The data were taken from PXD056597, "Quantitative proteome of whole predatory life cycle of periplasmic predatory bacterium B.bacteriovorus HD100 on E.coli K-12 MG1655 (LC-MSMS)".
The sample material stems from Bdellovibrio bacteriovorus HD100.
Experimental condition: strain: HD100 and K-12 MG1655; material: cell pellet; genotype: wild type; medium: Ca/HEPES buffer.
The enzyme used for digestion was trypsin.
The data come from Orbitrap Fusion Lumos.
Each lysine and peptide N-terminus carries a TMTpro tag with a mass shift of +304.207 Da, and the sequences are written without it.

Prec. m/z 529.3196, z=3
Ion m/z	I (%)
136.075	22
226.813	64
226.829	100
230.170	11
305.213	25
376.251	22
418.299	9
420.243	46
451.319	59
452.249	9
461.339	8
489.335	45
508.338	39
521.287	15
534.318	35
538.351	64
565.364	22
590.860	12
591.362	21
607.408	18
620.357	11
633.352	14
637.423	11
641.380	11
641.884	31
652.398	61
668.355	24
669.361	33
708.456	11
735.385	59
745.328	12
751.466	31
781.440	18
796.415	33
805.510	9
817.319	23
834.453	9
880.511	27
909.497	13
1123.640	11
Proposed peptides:
- DTFIPTVGK - 99%
Modified residues: only the fixed ones
Calculated mass: 1584.9372 Da
Bond coverage: 8 of 8
Taxon: Bdellovibrio bacteriovorus
Neutral mass: 1584.937 Da
Matched peaks: 305.213 -> whole tag, 420.243 -> b1, 451.319 -> y1, 508.338 -> y2, 521.287 -> b2, 607.408 -> y3, 668.355 -> b3, 708.456 -> y4, 781.440 -> b4, 805.510 -> y5